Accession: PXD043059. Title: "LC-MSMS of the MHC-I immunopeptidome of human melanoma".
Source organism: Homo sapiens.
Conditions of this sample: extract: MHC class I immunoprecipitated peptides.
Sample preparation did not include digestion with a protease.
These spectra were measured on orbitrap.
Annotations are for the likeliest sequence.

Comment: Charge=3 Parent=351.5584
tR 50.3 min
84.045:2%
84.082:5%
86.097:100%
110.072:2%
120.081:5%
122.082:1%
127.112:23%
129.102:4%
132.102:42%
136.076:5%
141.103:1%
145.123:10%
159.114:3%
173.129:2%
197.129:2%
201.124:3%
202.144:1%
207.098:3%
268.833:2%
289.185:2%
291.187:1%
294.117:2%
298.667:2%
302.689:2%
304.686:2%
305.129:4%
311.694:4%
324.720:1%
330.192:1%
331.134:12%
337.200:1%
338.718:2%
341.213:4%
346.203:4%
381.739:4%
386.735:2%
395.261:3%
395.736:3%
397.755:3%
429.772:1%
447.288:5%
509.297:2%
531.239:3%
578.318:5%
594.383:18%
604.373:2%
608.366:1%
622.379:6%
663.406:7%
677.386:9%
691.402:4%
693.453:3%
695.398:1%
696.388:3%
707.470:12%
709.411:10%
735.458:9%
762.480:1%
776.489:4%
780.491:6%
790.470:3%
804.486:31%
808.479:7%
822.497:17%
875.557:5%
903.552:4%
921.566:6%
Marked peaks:
m/z 132.102: y1
m/z 509.297: b4
m/z 622.379: b5
m/z 311.694: b5^2
m/z 735.458: b6
m/z 822.497: b7
m/z 921.566: b8
m/z 604.373: b5-18
m/z 302.689: b5-18^2
m/z 804.486: b7-18
m/z 903.552: b8-18
m/z 594.383: a5
m/z 707.470: a6
m/z 173.129: internal-SI-28
m/z 201.124: internal-SI
m/z 84.082: Imm-K-17
m/z 86.097: Imm-L/I
m/z 110.072: Imm-H
Leading candidate: KRHSIISVL (99%)
Monoisotopic mass: 1051.6502 Da
Share of listed intensity explained: 58%
Bonds covered: 5 of 8
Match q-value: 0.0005
From protein: Cyclin-dependent kinase 5 activator 1 (CDK5R1, Q15078)
Residues: 42-50
Organism: Homo sapiens
Precursor neutral mass: 1051.653 Da
Order not fixed by the main ion series: K1-S4